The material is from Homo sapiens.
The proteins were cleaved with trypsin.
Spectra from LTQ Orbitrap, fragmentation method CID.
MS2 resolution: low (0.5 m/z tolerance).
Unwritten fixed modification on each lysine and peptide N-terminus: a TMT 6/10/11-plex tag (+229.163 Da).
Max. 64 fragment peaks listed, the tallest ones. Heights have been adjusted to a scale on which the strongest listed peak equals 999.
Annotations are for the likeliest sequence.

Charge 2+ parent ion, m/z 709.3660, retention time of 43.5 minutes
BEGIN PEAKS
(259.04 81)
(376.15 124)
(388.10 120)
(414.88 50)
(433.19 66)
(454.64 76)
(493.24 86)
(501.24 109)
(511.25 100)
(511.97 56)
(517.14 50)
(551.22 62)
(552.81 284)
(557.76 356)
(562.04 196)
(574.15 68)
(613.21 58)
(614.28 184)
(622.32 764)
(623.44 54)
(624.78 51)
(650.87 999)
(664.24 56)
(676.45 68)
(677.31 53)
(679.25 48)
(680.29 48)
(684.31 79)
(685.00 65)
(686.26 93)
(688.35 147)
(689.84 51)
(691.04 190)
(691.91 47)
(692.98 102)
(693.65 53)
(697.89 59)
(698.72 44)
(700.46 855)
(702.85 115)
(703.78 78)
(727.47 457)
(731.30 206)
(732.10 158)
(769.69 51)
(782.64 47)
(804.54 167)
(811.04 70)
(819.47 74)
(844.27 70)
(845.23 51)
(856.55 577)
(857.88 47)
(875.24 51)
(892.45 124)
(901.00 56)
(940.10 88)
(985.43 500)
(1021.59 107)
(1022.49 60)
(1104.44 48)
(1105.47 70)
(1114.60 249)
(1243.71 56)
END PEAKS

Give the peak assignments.
y4+ at 433.19 | b3+ at 501.24 | y5+ at 562.04 | b4+ at 614.28 | y6+ at 691.04 | y6+ iso1 at 691.91 | precursor-H2O++ at 700.46 | b5+ at 727.47 | y7+ at 804.54 | b6+ at 856.55 | b7+ at 985.43 | b8+ at 1114.60 | b9+ at 1243.71

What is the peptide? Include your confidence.
EAALLEEEEGV
ID confidence: near certain, 99%
Alternative assignments: none

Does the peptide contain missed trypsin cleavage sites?
No site was missed.

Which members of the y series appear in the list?
y4, y5, y6 and y7.

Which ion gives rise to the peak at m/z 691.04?
The signal at m/z 691.04 is annotated y6+: the last 6 residues (EEEEGV), charge 1+.

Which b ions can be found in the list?
b3, b4, b5, b6, b7, b8 and b9.